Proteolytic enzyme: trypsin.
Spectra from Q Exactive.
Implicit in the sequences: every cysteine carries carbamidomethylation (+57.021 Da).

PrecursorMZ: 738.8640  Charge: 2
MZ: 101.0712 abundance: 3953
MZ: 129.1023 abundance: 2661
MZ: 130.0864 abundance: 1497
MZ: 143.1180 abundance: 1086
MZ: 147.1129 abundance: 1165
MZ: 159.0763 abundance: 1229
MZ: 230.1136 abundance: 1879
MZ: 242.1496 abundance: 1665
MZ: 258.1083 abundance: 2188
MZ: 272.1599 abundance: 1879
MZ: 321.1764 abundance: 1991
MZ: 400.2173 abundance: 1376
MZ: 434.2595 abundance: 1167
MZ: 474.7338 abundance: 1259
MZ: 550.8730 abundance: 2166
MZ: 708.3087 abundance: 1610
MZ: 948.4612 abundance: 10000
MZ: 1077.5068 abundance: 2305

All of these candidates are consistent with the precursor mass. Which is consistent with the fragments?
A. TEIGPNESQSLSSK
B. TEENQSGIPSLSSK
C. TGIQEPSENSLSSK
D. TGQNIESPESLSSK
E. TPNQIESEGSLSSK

Answer: C
Matching b and y ions: 3 for A, 3 for B, 9 for C, 4 for D and 3 for E.

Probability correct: 99%
Matched peaks:
- Imm-Q, 101.0712
- y1-H2O, 129.1023
- y1-NH3, 130.0864
- y1, 147.1129
- b2, 159.0763
- QE-CO internal, 230.1136
- IQ internal, 242.1496
- QE internal, 258.1083
- b3, 272.1599
- y3, 321.1764
- b4, 400.2173
- y4, 434.2595
- y9²⁺, 474.7338
- y9, 948.4612
- y10, 1077.5068